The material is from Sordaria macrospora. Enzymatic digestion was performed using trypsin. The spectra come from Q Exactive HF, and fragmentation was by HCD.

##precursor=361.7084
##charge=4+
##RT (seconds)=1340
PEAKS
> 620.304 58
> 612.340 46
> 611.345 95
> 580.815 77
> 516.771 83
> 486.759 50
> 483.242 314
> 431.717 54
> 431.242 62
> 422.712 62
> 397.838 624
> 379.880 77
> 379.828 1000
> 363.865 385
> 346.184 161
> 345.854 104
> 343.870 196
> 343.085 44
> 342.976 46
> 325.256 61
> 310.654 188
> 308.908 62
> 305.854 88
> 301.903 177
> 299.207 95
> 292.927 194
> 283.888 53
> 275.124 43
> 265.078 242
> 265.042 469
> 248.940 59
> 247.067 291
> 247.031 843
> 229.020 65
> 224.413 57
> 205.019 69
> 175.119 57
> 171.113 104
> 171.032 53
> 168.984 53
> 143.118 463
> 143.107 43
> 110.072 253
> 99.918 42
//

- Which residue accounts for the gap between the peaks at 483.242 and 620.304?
  Taking the difference yields 137.062, in agreement with histidine (H), residue mass 137.059.

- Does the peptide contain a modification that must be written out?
  No, none.

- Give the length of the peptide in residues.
  13 amino acid residues.

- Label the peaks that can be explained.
  * 175.119 = y1
* 346.184 = y3
* 483.242 = y4
* 620.304 = y5
* 310.654 = y5²⁺
* 431.717 = y7²⁺
* 516.771 = y9²⁺
* 299.207 = b3
* 422.712 = y7-H2O²⁺
* 110.072 = immonium H

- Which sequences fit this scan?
  KGIIGLEIHHGNR
How sure: firm, 99%
Next best: none

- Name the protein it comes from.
  Large ribosomal subunit protein uL6 alpha-beta domain-containing protein (SMACR_04274, A0A8S9A2S4), residues 50 to 62.

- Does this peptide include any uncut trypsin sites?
  Yes, 1; the enzyme did not cut after K1.

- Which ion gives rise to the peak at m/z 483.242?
  Peak at m/z 483.242, assigned y4: the last 4 residues (HGNR), charge 1+.

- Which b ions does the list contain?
  b3.